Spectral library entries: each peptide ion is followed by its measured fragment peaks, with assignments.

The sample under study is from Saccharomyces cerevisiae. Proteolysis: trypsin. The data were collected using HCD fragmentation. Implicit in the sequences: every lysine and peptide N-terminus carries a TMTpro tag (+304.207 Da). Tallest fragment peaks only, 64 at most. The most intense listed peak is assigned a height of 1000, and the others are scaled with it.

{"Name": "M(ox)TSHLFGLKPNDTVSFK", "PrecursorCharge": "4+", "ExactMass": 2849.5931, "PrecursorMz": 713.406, "Mz": [110.07, 178.40, 230.17, 305.21, 327.13, 343.20, 348.19, 357.20, 366.20, 375.20, 380.19, 388.29, 389.20, 410.17, 413.74, 431.74, 445.74, 451.32, 452.25, 461.30, 487.28, 505.28, 515.79, 519.27, 525.99, 547.32, 547.78, 553.30, 558.33, 576.33, 598.39, 603.42, 622.32, 640.33, 656.03, 685.42, 691.39, 710.92, 750.48, 759.43, 777.39, 784.49, 788.48, 820.48, 822.48, 826.47, 863.57, 877.83, 885.54, 897.49, 907.54, 929.54, 973.54, 981.07, 1000.56, 1037.61, 1076.61, 1114.61, 1211.66, 1224.67, 1265.74, 1268.75, 1270.77, 1806.01], "intensity": [392, 244, 182, 279, 111, 228, 83, 423, 150, 783, 320, 308, 1000, 74, 193, 245, 332, 525, 101, 78, 63, 63, 148, 111, 218, 368, 263, 89, 76, 187, 397, 261, 104, 402, 85, 908, 99, 63, 357, 64, 220, 231, 271, 243, 202, 70, 129, 73, 246, 66, 259, 71, 68, 450, 97, 109, 99, 69, 722, 66, 67, 78, 76, 64], "ion": ["imm H", "", "", "whole tag", "PND internal", "", "", "", "", "", "b4-18^2+", "", "b4^2+", "", "", "", "b5^2+", "y1", "b1", "", "", "", "", "b6^2+", "", "b9^3+", "b7^2+", "b2", "", "b3-64", "y2", "GLK internal", "b3-18", "b3", "b12^3+", "y3", "", "", "FGLK internal", "KPND internal", "b4", "y4", "", "b9^2+", "y9^2+", "b5-64", "", "", "y5", "", "y11^2+", "", "b6-64", "y12^2+", "y6", "y13^2+", "", "y7", "y8", "", "", "", "", ""]}
Conf.: 0.99

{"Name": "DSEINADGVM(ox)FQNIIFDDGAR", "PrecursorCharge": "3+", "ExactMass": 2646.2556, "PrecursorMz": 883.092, "Mz": [120.08, 175.12, 178.40, 199.11, 226.12, 227.10, 228.13, 230.17, 244.09, 267.12, 276.13, 295.11, 303.18, 305.21, 326.17, 375.20, 418.20, 420.24, 423.17, 432.22, 451.32, 467.74, 468.28, 507.27, 532.77, 533.23, 541.77, 553.77, 564.40, 581.36, 582.80, 594.29, 635.44, 636.32, 680.30, 695.40, 721.41, 734.51, 749.40, 793.38, 824.45, 863.44, 881.47, 906.47, 934.48, 960.60, 995.51, 1020.51, 1049.51, 1064.53, 1082.54, 1083.54, 1106.53, 1131.54, 1148.57, 1177.60, 1182.61, 1187.58, 1205.59, 1295.64, 1308.65, 1352.63, 1378.67, 1442.67], "intensity": [174, 208, 516, 102, 126, 299, 121, 93, 105, 151, 87, 93, 875, 141, 148, 108, 458, 129, 135, 89, 466, 146, 250, 100, 268, 234, 189, 119, 341, 262, 102, 89, 424, 1000, 619, 218, 96, 169, 806, 703, 193, 524, 102, 335, 324, 558, 153, 735, 475, 141, 135, 172, 730, 214, 319, 141, 112, 89, 308, 573, 88, 114, 376, 129], "ion": ["imm F", "y1", "", "", "", "", "IN internal", "", "ADG internal", "y5^2+", "FQ internal", "M(ox)F internal", "y3", "whole tag", "", "", "y4", "b1", "M(ox)FQ internal", "", "", "", "", "b2", "", "y5", "", "", "", "", "", "", "", "b3", "y6", "", "a4", "", "b4", "y7", "", "b5", "", "y8", "b6", "", "", "y9", "b7", "", "", "", "b8", "y10-17", "y10", "a9", "", "b9-18", "b9", "y11", "", "b10", "y12-64", "y12"]}
Conf.: 0.99

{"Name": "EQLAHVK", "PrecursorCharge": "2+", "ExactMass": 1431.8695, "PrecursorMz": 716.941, "Mz": [178.39, 178.40, 209.71, 214.61, 230.17, 233.18, 305.21, 311.75, 329.15, 362.45, 388.29, 406.26, 420.24, 421.26, 434.26, 451.32, 526.31, 528.77, 532.33, 534.32, 550.39, 558.15, 562.32, 566.35, 633.35, 637.38, 640.83, 647.40, 675.40, 687.45, 708.43, 722.36, 746.44, 758.48, 788.62, 796.41, 800.44, 821.43, 826.43, 855.50, 871.48, 871.57, 883.49, 954.57, 982.48, 982.56, 999.63, 1000.58, 1046.57, 1120.63, 1128.67, 1200.70, 1203.71, 1253.72, 1254.71, 1257.73, 1258.73, 1260.73, 1270.75, 1271.58, 1271.74, 1275.75, 1276.59, 1277.76], "intensity": [772, 104, 42, 49, 191, 109, 136, 45, 52, 42, 89, 100, 64, 45, 358, 1000, 58, 50, 67, 54, 538, 44, 576, 48, 101, 70, 51, 138, 498, 744, 63, 71, 996, 357, 52, 51, 73, 73, 48, 287, 53, 194, 852, 93, 103, 542, 112, 81, 53, 54, 49, 93, 132, 53, 167, 75, 123, 114, 209, 72, 838, 823, 60, 793], "ion": ["", "", "", "", "", "", "whole tag", "", "", "", "", "a1", "", "LAHV internal", "b1", "y1", "", "", "", "a2", "y2", "", "b2", "", "", "", "", "a3", "b3", "y3", "precursor-17^2+", "", "b4", "y4", "", "", "", "", "", "a5", "", "y5", "b5", "a6", "", "b6", "y6", "", "", "", "", "", "", "", "", "", "", "", "", "", "", "", "", ""]}
Conf.: 0.99

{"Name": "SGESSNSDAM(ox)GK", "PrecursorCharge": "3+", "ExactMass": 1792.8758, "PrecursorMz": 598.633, "Mz": [138.05, 157.06, 178.40, 184.07, 202.08, 203.07, 219.08, 230.17, 274.10, 296.19, 299.10, 300.08, 305.21, 317.11, 319.68, 324.17, 328.19, 331.71, 333.17, 358.68, 367.69, 387.11, 388.29, 389.22, 392.25, 415.70, 432.74, 449.27, 451.32, 468.22, 477.23, 507.34, 508.34, 518.33, 525.74, 526.23, 550.32, 564.35, 577.30, 578.31, 591.38, 637.35, 647.33, 655.38, 662.42, 665.34, 724.38, 726.41, 734.36, 752.37, 769.40, 777.44, 838.42, 841.44, 848.41, 864.47, 866.42, 935.44, 953.45, 1039.58, 1050.47, 1051.45, 1068.48, 1139.51], "intensity": [94, 29, 86, 45, 92, 35, 28, 63, 36, 201, 33, 28, 70, 32, 51, 32, 91, 108, 42, 52, 45, 41, 54, 28, 104, 33, 29, 90, 170, 82, 90, 29, 1000, 48, 45, 46, 53, 28, 45, 471, 239, 35, 126, 215, 114, 368, 50, 86, 183, 292, 29, 61, 33, 47, 41, 28, 171, 30, 49, 29, 36, 71, 211, 62], "ion": ["", "", "", "SN-18 internal", "SN internal", "SD internal", "AM(ox) internal", "", "GES internal", "y3-64^2+", "NSD-18 internal", "", "whole tag", "NSD internal", "y3-17^2+", "", "y3^2+", "", "", "", "", "", "", "", "b1", "", "", "b2", "y1", "y11^3+", "", "", "y2", "", "", "", "a3", "", "precursor-64^3+", "b3", "y3-64", "a4", "b4-18", "y3", "y4-64", "b4", "a5", "y4", "b5-18", "b5", "", "y5-64", "a6", "y5", "b6-18", "y6-64", "b6", "b7-18", "b7", "", "b8-18", "b8-17", "b8", "b9"]}
Conf.: 0.99

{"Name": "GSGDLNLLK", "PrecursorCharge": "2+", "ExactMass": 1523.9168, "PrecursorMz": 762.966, "Mz": [120.08, 136.08, 178.39, 178.40, 188.10, 216.10, 230.17, 232.18, 233.18, 305.21, 362.23, 388.29, 449.27, 451.32, 564.40, 578.83, 580.36, 621.32, 677.49, 678.36, 705.90, 734.40, 753.96, 754.45, 791.53, 792.40, 820.45, 831.49, 832.49, 843.46, 848.44, 904.61, 905.48, 926.47, 927.45, 933.53, 961.53, 996.51, 1001.53, 1019.64, 1057.58, 1058.57, 1063.04, 1065.54, 1066.04, 1074.61, 1076.66, 1092.62, 1128.55, 1129.55, 1157.65, 1162.61, 1163.69, 1220.71, 1292.75, 1295.76, 1345.78, 1346.77, 1350.78, 1362.79, 1363.79, 1367.80, 1369.70, 1369.80], "intensity": [151, 89, 448, 172, 60, 65, 399, 73, 174, 315, 92, 143, 105, 1000, 395, 78, 83, 955, 300, 65, 80, 305, 98, 223, 237, 183, 99, 53, 65, 98, 836, 322, 66, 55, 105, 162, 821, 68, 56, 84, 55, 76, 255, 96, 225, 691, 85, 120, 188, 339, 127, 55, 84, 140, 125, 186, 73, 152, 101, 223, 884, 479, 61, 660], "ion": ["", "", "", "", "", "", "", "", "", "whole tag", "b1", "", "b2", "y1", "y2", "", "", "b4", "y3", "", "", "b5", "precursor-18^2+", "precursor-17^2+", "y4", "", "a6", "", "", "", "b6", "y5", "", "", "", "a7", "b7", "", "", "y6", "b8-17", "", "", "", "", "b8", "y7", "", "", "", "", "", "y8", "", "", "", "", "", "", "", "", "", "", ""]}
Conf.: 0.99